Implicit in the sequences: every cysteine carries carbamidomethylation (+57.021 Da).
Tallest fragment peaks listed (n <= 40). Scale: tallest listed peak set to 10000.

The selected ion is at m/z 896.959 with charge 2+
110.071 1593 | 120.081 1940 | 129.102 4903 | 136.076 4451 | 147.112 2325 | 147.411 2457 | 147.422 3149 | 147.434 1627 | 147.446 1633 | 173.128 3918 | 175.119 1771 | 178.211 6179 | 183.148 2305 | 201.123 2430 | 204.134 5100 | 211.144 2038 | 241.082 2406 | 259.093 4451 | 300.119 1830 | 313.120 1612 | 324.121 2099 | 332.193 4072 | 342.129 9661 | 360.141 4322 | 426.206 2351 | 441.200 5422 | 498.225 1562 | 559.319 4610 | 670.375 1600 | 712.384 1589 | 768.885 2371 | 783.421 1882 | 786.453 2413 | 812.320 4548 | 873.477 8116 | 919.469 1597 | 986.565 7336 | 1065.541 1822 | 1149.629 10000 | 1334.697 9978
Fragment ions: 147.112 (y1) | 204.134 (y2) | 332.193 (y3) | 559.319 (y5) | 786.453 (y7) | 873.477 (y8) | 986.565 (y9) | 1149.629 (y10) | 1334.697 (y12) | 259.093 (b2) | 360.141 (b3) | 129.102 (y1-H2O) | 241.082 (b2-H2O) | 342.129 (b3-H2O) | 441.200 (b4-H2O) | 498.225 (b5-H2O) | 173.128 (int TV-CO) | 201.123 (int TV) | 136.076 (Imm-Y)
Matches:
1. EETVGQYLSNINLQGK [99%]
Theoretical neutral mass: 1791.9003 Da | Matched intensity: 67% | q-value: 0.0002 | Neutral mass: 1791.903 Da | Cleavage: one end was not made by the enzyme | Residues the ladder does not order: G5-Q6, N10-I11, N12-L13

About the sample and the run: The sample: run type: standard; material: synthetic tryptic peptide pool. Fragment spectra were generated by HCD and measured on Orbitrap Fusion ETD. Material: synthetic peptides.